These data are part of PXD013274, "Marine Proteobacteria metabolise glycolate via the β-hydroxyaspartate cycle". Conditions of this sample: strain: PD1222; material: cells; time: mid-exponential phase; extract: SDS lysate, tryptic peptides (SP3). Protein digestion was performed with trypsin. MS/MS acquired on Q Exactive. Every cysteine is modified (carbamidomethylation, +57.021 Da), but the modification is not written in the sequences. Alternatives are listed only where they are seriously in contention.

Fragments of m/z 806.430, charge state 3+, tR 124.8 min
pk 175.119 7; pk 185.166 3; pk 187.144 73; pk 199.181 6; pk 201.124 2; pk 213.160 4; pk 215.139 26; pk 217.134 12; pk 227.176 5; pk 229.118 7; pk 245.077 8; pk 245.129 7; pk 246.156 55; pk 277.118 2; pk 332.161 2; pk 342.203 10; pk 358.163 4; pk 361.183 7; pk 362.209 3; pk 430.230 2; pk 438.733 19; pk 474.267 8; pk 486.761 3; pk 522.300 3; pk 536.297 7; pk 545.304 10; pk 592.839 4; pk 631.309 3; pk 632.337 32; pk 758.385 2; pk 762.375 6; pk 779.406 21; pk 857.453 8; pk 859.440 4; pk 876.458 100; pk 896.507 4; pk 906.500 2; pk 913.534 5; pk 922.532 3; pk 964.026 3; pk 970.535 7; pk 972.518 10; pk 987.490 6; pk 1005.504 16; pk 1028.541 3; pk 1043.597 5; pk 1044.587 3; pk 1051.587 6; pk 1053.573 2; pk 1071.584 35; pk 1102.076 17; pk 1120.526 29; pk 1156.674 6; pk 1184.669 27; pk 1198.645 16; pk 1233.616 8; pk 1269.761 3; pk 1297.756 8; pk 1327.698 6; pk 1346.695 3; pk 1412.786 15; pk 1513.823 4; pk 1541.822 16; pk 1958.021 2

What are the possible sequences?
TLFEDRPLVLLDEPFSALDAR
Certainty: confident

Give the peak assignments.
175.119	y1
246.156	y2
361.183	y3
474.267	y4
545.304	y5
632.337	y6
779.406	y7
876.458	y8
438.733	y8++
1005.504	y9
1120.526	y10
1233.616	y11
1346.695	y12
906.500	y16++
964.026	y17++
1028.541	y18++
1102.076	y19++
215.139	b2
362.209	b3
762.375	b6
859.440	b7
972.518	b8
486.761	b8++
1071.584	b9
536.297	b9++
1184.669	b10
592.839	b10++
1297.756	b11
1412.786	b12
1541.822	b13
987.490	y9-H2O
1053.573	b9-H2O
187.144	a2
1043.597	a9
1156.674	a10
1269.761	a11
1513.823	a13
185.166	LV-CO internal
199.181	LL-CO internal
201.124	LD-CO internal
213.160	LV internal
217.134	PF-CO internal
227.176	LL internal
229.118	LD internal
245.077	ED internal
245.129	PF internal
277.118	FE internal
332.161	PFS internal
342.203	LLD internal
358.163	LDE internal
631.309	PFSALD internal